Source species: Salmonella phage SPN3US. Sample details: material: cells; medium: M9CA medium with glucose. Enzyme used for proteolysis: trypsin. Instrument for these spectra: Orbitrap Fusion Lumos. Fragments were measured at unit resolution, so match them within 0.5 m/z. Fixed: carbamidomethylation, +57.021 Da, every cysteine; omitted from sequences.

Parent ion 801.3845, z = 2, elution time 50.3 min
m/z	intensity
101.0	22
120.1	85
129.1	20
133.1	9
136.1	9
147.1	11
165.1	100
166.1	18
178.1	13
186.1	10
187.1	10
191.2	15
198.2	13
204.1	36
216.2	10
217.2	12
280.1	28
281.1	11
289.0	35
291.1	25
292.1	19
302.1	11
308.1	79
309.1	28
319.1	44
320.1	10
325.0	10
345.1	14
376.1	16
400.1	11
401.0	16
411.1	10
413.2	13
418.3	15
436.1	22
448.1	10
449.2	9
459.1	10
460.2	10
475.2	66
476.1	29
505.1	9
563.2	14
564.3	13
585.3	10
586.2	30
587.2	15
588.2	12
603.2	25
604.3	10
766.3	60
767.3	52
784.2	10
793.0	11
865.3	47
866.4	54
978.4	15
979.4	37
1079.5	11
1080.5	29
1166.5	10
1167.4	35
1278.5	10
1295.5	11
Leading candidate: FCQSTIVYQGVDGK
Reliability: 99%
Molecular formula: C70H108N18O23S; Calculated mass: 1600.7555 Da; Precursor mass error: -0.7 ppm; Bond coverage: 12 of 13; Protein: Putative thymidylate kinase (SPN3US_0100, G5DEJ3)
Identified fragments: y1-H2O 129.1; imm Y 136.1; y1 147.1; y2-H2O 186.1; y2 204.1; a2 280.1; b2 308.1; y3 319.1; y4 418.3; b3 436.1; y5 475.2; y5 iso1 476.1; b4-H2O 505.1; y6-H2O 585.3; y6-NH3 586.2; y6-NH3 iso1 587.2; y6 603.2; y6 iso1 604.3; y7 766.3; y8 865.3; y9 978.4; y10 1079.5; y11 or b10-H2O 1166.5; b10-NH3 1167.4